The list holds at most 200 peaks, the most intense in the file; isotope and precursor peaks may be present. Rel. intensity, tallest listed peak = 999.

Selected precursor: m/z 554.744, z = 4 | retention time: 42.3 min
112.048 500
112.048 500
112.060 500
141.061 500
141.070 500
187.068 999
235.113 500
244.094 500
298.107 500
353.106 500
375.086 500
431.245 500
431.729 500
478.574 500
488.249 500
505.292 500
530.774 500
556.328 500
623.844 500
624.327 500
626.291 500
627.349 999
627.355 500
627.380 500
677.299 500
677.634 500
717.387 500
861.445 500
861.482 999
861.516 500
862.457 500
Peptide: ADGDS[Phospho]EEGEGEAKPHAGGPLGR [0.60]
Precursor neutral mass: 2214.947 Da
Marked peaks:
  187.068 b_2
  861.482 y_9
  244.094 b_3
  431.245 y_9²⁺
  623.844 y_13²⁺
  627.355 y_7
  677.299 y_20³⁺
  677.634 y_20³⁺ 13C

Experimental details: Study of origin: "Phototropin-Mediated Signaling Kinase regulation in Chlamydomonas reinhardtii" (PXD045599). The sample was prepared from Chlamydomonas reinhardtii. Enzymatic digestion was performed using trypsin. The peptides were measured on TripleTOF 5600.